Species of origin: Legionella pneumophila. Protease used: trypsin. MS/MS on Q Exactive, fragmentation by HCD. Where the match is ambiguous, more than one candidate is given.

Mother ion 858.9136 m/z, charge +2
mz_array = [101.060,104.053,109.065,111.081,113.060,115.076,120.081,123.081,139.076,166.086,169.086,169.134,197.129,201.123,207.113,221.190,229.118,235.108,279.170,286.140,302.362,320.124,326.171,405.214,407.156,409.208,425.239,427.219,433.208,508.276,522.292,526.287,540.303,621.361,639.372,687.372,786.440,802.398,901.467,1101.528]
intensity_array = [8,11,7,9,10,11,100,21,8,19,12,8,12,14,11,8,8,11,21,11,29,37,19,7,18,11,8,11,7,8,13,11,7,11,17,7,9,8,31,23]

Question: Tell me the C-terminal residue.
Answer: Phenylalanine, F.

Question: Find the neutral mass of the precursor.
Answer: Result 1715.813 Da; calc: (m/z − 1.00728) × 2.

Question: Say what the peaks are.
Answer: y1 = 166.086, y2 = 279.170, b2 = 197.129, b4 = 425.239, b5 = 526.287, b6 = 639.372, b7 = 786.440, b8 = 901.467, y4-H2O = 433.208, b5-H2O = 508.276, b6-H2O = 621.361, b10-H2O = 1101.528, a2 = 169.134, int(VE-CO) = 201.123, int(SF-CO) = 207.113, int(VE) = 229.118, int(SF) = 235.108, int(GDL) = 286.140, int(FGD) = 320.124, int(PVE) = 326.171, int(SFGD) = 407.156, int(PVET) = 427.219, int(PVETI) = 540.303, int(PVETIF) = 687.372, imm. M = 104.053, imm. F = 120.081

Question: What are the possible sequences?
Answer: VPVETIFDMSFGDLF
Confidence: very high

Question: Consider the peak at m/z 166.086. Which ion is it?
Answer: m/z 166.086 = y1; the last residue (F), charge 1+.

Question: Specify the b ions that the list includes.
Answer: b2, b4, b5, b6, b7 and b8.

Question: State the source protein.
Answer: SulP family inorganic anion transporter (O6C86_09865, A0AAP3MBR8), residues 594 to 608 (other genes whose proteins hold it: 5).